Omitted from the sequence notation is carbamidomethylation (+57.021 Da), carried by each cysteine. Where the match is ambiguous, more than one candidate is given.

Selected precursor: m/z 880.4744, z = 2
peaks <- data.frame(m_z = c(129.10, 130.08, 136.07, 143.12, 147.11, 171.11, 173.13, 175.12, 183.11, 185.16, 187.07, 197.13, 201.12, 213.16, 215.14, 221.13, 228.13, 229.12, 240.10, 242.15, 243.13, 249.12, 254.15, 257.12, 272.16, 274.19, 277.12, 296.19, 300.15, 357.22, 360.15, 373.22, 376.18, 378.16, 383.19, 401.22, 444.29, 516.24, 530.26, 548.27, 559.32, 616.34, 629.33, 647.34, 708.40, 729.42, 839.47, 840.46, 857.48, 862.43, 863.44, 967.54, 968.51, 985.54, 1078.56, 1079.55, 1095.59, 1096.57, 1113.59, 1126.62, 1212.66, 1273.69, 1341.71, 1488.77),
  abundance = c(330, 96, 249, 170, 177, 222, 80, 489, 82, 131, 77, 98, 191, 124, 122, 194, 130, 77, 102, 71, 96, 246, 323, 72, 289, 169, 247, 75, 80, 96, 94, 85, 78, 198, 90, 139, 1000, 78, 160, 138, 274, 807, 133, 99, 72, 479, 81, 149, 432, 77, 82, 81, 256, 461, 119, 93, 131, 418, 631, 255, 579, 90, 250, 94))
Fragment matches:
y1	175.12
y2	274.19
y4	444.29
y5	559.32
y6	616.34
y7	729.42
y8	857.48
y9	985.54
y10	1113.59
y11	1212.66
y12	1341.71
y13	1488.77
b2	171.11
b3	272.16
b5	548.27
b6	647.34
y8-H2O	839.47
y8-NH3	840.46
y9-NH3	968.51
y10-H2O	1095.59
y10-NH3	1096.57
b3-H2O	254.15
b4-H2O	401.22
b5-H2O	530.26
b6-H2O	629.33
a2	143.12
internal IV-CO	185.16
internal LT-H2O	197.13
internal EV-CO	201.12
internal IV	213.16
internal LT	215.14
internal TF-CO	221.13
internal VQ	228.13
internal EV	229.12
internal QL	242.15
internal TF	249.12
internal QQ	257.12
internal FE	277.12
internal TFE-H2O	360.15
internal FEV	376.18
internal TFE	378.16
Candidate: GLTFEVQQQLGDGIVR (0.99)
Modified residues: none | Chemical formula: C77H126N22O25 | Cleavages seen: 13 of 15 | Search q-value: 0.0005 | Precursor neutral mass: 1758.934 Da | Stretches of unproven order: G1-L2, G13-I14

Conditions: Proteins were proteolysed with trypsin. The instrument in this experiment was Q Exactive Plus; ions were fragmented by HCD.